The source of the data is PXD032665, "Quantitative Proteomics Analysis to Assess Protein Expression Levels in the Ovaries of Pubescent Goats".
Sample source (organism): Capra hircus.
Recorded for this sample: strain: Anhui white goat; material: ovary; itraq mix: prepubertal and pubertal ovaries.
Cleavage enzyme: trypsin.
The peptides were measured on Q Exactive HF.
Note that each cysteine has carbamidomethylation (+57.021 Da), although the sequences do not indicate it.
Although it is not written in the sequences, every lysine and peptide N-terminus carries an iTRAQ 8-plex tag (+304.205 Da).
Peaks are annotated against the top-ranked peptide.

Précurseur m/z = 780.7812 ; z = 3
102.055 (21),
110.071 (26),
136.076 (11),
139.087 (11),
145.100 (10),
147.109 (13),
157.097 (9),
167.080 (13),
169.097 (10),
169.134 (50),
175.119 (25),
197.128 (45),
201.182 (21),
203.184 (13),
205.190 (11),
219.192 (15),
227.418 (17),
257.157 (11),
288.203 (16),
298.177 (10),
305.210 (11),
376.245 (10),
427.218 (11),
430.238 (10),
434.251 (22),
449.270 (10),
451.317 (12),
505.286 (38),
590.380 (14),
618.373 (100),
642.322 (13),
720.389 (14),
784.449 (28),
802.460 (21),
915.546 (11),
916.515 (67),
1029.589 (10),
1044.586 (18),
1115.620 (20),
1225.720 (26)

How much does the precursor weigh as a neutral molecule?
By the relation M = (m/z − 1.00728) × 3, M is 2339.322 Da.

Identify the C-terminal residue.
That is arginine (R).

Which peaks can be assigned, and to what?
175.119: y1 +R, 288.203: y2 +I, 720.389: y6, 916.515: y8 +PV, 1029.589: y9 +L, 1225.720: y11 +PV, 434.251: b1 +E, 505.286: b2 +A, 618.373: b3 +L, 802.460: b5 +PS, 915.546: b6 +L, 1044.586: b7 +E, 1115.620: b8 +A, 784.449: b5-H2O, 590.380: a3, 169.097: int. AP, 169.134: int. PV-CO, 197.128: int. PV, 298.177: int. LPS, 427.218: int. PSLE, 102.055: imm(E), 305.210: tag ion

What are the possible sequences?
EALPSLEAPVLPVTTTEIR - high, 99%

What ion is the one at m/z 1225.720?
m/z 1225.720 is y11: the last 11 residues (PVLPVTTTEIR), charge 1+.

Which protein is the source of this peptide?
Twinkle mtDNA helicase (TWNK, A0A452E4R8), residues 43 to 61.

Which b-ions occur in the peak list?
b1, b2, b3, b5, b6, b7 and b8.